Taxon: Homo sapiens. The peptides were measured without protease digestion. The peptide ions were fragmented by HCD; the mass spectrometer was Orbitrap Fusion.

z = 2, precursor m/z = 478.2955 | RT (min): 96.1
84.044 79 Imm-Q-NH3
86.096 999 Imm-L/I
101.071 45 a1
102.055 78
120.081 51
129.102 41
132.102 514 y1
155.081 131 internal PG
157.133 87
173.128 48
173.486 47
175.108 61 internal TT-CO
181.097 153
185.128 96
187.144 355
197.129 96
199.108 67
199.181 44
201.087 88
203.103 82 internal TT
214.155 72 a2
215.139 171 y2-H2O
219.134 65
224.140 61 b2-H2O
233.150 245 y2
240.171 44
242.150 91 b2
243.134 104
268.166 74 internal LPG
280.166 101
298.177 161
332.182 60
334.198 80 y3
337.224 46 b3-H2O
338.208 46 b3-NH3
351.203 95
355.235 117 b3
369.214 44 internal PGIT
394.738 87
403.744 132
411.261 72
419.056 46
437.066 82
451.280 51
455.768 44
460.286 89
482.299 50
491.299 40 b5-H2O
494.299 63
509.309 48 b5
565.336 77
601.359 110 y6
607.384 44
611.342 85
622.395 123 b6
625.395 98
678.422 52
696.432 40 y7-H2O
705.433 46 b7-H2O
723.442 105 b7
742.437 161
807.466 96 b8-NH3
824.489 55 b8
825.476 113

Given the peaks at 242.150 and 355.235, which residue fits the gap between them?
The peaks are 113.085 apart, matching leucine or isoleucine (L/I) with residue mass 113.084.

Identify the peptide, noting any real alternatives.
QLLPGITTL
Conf.: 99%
Probable co-eluting peptide: TLPTVIAEL (2+, m/z 478.79): y3 332.182, b6 625.395, y7 742.437, b8 825.476